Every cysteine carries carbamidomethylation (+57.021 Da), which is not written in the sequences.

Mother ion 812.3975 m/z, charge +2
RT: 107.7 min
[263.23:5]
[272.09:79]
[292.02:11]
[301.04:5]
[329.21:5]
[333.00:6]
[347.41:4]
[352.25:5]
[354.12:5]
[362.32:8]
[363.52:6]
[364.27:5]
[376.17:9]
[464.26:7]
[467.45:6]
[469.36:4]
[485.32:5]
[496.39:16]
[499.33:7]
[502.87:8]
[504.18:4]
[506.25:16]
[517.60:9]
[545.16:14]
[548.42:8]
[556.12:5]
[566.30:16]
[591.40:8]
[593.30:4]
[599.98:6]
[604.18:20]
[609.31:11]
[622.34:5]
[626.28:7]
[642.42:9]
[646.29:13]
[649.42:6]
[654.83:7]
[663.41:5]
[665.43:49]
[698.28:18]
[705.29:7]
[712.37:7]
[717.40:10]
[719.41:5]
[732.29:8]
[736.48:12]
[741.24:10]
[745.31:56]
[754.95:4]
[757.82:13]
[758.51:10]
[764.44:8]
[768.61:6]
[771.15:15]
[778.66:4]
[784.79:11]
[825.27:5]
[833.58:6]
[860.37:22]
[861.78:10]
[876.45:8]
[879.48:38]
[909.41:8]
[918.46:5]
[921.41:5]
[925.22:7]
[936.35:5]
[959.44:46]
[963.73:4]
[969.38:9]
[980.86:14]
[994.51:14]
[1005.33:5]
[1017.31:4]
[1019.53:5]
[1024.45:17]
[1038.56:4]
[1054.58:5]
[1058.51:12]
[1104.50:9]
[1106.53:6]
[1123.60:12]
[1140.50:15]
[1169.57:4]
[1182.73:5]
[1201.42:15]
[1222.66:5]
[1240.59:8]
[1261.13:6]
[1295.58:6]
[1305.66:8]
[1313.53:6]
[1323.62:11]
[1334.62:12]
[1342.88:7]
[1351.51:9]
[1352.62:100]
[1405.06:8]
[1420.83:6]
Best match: LVDTHVVDGWDDPR
Conf.: strong, 90%
Competing matches: -
PTMs: none | Elemental formula: C71H106N20O24 | Intensity explained: 41% | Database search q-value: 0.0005 | Observed mass: 1622.780 Da
Ions assigned:
mz,ion
272.09,y2
745.31,y6
860.37,y7
959.44,y8
1058.51,y9
566.30,b5
665.43,b6
764.44,b7
879.48,b8
936.35,b9
1352.62,b12
548.42,b5-H2O
918.46,b9-H2O
1104.50,b10-H2O
1334.62,b12-H2O
736.48,a7

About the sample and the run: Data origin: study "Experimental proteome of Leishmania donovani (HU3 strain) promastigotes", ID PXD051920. Species: Leishmania donovani. The sample: strain: HU3; material: promastigote cells; time: mid-logarithmic growth phase; medium: RPMI with 10% fetal bovine serum and hemin. Digestion protease: trypsin. The peptides were measured on LTQ Orbitrap Velos. Expect fragment mass errors of up to 0.5 m/z.